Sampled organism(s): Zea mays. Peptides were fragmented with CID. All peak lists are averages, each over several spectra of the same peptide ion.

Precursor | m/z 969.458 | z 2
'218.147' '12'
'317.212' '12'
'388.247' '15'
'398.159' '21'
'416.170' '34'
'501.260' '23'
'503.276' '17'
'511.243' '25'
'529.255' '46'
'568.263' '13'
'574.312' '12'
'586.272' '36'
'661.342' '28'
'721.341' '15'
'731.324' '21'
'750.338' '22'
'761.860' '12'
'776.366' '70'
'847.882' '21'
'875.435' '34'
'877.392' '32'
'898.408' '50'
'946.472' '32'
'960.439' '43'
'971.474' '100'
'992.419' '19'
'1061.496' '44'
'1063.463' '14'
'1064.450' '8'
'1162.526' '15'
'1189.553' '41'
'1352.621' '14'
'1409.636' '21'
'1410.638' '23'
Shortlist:
1) AATGDLGYQDAVDSADAVAK (0.99)
PTMs: none
Chemical formula: C81H128N22O33
Monoisotopic mass: 1936.9014 Da
Intensity explained: 85%
Backbone bonds with an ion: 16 of 19
From protein: Arginine biosynthesis bifunctional protein ArgJ, chloroplastic (C0PF72)
Species: Zea mays
Order not fixed by the main ion series: G4-D5, A19-K20
Peak annotations:
- 218.147: y2
- 317.212: y3
- 388.247: y4
- 398.159: b5-H2O
- 416.170: b5
- 501.260: a6
- 503.276: y5
- 511.243: b6-H2O
- 529.255: b6
- 568.263: b7-H2O
- 574.312: y6
- 586.272: b7
- 661.342: y7
- 731.324: b8-H2O
- 761.860: y15++
- 776.366: y8
- 847.882: y17++
- 875.435: y9
- 877.392: b9
- 898.408: y18++
- 946.472: y10
- 960.439: precursor-H2O++
- 992.419: b10
- 1061.496: y11
- 1063.463: b11
- 1064.450: b11 isotope
- 1162.526: b12
- 1189.553: y12
- 1352.621: y13
- 1409.636: y14
- 1410.638: y14 isotope